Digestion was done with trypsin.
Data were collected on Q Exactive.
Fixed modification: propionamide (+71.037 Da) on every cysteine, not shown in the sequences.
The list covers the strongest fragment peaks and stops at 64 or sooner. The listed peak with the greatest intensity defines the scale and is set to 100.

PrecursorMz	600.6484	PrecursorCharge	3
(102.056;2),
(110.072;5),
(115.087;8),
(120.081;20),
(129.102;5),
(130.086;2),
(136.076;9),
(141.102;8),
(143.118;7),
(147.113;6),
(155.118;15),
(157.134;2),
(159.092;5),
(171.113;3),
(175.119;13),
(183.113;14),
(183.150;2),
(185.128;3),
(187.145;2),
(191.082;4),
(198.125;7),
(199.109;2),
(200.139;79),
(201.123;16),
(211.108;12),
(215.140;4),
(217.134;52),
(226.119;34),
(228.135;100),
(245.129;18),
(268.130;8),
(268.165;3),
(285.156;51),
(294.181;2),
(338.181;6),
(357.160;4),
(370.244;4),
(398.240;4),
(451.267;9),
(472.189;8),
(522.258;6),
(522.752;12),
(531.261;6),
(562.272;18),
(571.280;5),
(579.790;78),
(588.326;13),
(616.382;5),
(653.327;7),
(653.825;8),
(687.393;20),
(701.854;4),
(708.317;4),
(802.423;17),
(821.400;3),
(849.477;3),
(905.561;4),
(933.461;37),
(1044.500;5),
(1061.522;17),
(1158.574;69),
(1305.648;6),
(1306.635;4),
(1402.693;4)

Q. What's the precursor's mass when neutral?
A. 1798.923 Da = 3 × (m/z − 1.00728).

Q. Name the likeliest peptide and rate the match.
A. NIGIPFPQMDVHLYR (99%)

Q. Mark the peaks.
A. 175.12 [y1]; 338.18 [y2]; 451.27 [y3]; 588.33 [y4]; 687.39 [y5]; 802.42 [y6]; 933.46 [y7]; 1061.52 [y8]; 531.26 [y8^2]; 1158.57 [y9]; 579.79 [y9^2]; 1305.65 [y10]; 653.33 [y10^2]; 1402.69 [y11]; 701.85 [y11^2]; 228.14 [b2]; 285.16 [b3]; 398.24 [b4]; 1044.50 [y8-17]; 522.26 [y8-18^2]; 522.75 [y8-17^2]; 571.28 [y9-17^2]; 211.11 [b2-17]; 268.13 [b3-17]; 200.14 [a2]; 370.24 [a4]; 143.12 [internal IG-28]; 171.11 [internal IG]; 198.13 [internal PQ-28]; 217.13 [internal PF-28]; 226.12 [internal PQ]; 245.13 [internal PF]; 268.17 [internal GIP]; 357.16 [internal PQM]; 472.19 [internal PQMD]; 708.32 [internal PQMDVH]; 110.07 [imm. H]; 120.08 [imm. F]; 136.08 [imm. Y]; 653.83 [y10^2+i]

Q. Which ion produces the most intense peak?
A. m/z 228.135: b2, the first 2 residues (NI), charge 1+.